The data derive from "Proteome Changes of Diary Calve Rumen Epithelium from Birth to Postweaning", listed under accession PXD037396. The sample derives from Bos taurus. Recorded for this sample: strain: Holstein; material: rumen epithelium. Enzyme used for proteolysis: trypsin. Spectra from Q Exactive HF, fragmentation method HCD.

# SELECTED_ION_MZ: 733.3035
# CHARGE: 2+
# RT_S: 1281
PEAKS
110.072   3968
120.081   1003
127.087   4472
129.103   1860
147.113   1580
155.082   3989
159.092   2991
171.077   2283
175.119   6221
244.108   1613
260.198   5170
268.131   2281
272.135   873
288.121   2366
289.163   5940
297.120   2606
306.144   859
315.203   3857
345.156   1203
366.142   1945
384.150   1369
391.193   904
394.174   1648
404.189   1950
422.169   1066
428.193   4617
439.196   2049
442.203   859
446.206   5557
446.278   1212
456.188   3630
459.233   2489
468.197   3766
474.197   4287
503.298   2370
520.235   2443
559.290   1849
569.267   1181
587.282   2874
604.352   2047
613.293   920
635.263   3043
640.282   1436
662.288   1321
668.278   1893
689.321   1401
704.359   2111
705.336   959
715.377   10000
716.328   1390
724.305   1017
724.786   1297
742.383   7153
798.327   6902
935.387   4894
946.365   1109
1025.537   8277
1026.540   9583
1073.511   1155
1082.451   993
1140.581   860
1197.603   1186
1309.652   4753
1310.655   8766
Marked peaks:
175.119	y1 +R
391.193	y3 +TD
520.235	y4 +E
635.263	y5 +D
798.327	y6 +Y
935.387	y7 +H
468.197	y7 2+
1082.451	y8 +F
297.120	b3 +(-17.03)-QGQ
384.150	b4 +S
668.278	b6 +FH
946.365	b8 +YD
272.135	y2-H2O
366.142	b4-H2O
640.282	a6
724.305	precursor-H2O 2+
724.786	precursor-NH3 2+
110.072	imm(H)
120.081	imm(F)
Best candidate: (-17.03)-QGQSFHYDETDR
P(correct): 99%
Molecular formula: C62H84N18O24
Theoretical neutral mass: 1464.5906 Da
Mass error: +1.3 ppm
Intensity explained: 25%
Cleavages seen: 8 of 11
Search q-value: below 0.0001
Order not shown by the fragments: Q1-Q3, T10-D11